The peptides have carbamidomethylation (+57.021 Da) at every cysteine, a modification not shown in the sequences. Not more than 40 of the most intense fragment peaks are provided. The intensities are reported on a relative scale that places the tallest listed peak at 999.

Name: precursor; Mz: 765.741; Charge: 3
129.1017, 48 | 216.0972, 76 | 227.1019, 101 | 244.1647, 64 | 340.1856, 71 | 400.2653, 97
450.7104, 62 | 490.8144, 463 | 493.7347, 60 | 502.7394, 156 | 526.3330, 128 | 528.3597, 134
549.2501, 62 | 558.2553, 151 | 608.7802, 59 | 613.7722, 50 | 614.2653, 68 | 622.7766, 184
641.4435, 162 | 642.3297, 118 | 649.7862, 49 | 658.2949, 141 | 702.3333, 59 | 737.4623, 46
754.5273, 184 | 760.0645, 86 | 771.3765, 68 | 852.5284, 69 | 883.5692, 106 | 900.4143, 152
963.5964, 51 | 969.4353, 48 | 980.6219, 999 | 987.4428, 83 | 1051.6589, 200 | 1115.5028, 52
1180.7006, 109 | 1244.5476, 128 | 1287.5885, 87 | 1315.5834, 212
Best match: RKNQDEESQEAPELLKRPK (99%)
Calculated monoisotopic mass: 2294.1979 Da
Matched intensity: 92%
Backbone bonds with an ion: 13 of 18
Protein: ATP-binding cassette sub-family F member 1 (ABCF1, Q8NE71)
Marked peaks:
- 244.1647: y2
- 400.2653: y3
- 528.3597: y4
- 641.4435: y5
- 754.5273: y6
- 883.5692: y7
- 980.6219: y8
- 490.8144: y8++
- 1051.6589: y9
- 526.3330: y9++
- 1180.7006: y10
- 642.3297: b5
- 771.3765: b6
- 900.4143: b7
- 450.7104: b7++
- 987.4428: b8
- 1115.5028: b9
- 558.2553: b9++
- 1244.5476: b10
- 622.7766: b10++
- 1315.5834: b11
- 658.2949: b11++
- 129.1017: y1-H2O
- 963.5964: y8-NH3
- 969.4353: b8-H2O
- 549.2501: b9-H2O++
- 613.7722: b10-H2O++
- 614.2653: b10-NH3++
- 649.7862: b11-NH3++
- 1287.5885: a11
- 760.0645: precursor-NH3+++
- 216.0972: int. SQ
- 227.1019: int. PE
- 340.1856: int. PEL
- 737.4623: int. PELLKR

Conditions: Biological source: Homo sapiens. Experimental condition: clinical group: histologically normal; time: fetal; material: testis; extract: basic reversed-phase peptide fractionation; method: basic reversed-phase fractionation, LTQ Orbitrap Elite; fraction: 28. Peptides were produced with trypsin as the protease. MS2 fragmentation method: HCD.